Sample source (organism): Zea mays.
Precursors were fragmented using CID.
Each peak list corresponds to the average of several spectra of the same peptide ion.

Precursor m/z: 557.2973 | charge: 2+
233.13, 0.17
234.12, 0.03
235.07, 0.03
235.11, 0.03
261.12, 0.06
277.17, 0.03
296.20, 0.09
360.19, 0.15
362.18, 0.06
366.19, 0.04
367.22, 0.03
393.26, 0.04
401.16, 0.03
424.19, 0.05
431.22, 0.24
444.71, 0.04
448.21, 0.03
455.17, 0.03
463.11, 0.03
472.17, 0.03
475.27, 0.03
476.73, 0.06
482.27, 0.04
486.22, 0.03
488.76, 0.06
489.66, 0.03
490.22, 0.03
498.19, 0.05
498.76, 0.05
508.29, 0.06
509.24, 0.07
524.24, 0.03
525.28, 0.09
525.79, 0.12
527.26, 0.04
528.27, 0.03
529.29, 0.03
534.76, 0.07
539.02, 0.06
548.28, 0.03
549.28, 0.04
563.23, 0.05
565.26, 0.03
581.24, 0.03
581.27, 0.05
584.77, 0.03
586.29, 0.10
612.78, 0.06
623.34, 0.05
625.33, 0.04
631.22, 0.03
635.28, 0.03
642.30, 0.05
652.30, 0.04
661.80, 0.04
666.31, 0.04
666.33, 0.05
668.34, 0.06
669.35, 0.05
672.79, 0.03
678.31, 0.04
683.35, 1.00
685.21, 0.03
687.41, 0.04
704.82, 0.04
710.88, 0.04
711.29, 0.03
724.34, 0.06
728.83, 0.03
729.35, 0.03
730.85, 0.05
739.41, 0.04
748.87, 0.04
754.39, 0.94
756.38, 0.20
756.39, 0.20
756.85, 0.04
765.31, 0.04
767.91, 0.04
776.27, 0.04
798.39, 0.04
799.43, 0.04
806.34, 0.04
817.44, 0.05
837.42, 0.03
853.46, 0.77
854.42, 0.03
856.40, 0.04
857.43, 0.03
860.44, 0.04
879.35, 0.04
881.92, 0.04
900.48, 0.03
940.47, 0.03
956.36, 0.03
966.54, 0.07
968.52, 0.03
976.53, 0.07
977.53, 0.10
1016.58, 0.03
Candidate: M(+15.99)LVAPPWQR [0.99]
Mods: oxidation on M1
Molecular formula: C51H80N14O12S
Intensity explained: 50%
Annotated peaks:
- a2, 233.13
- b2, 261.12
- b3-CH4SO, 296.20
- b3, 360.19
- b4-CH4SO, 367.22
- b4, 431.22
- int PPWQ, 509.24
- b5, 528.27
- parent-H2O^2, 548.28
- y4, 586.29
- b6, 625.33
- y5-NH3, 666.33
- y5, 683.35
- y6, 754.39
- y7, 853.46
- y8, 966.54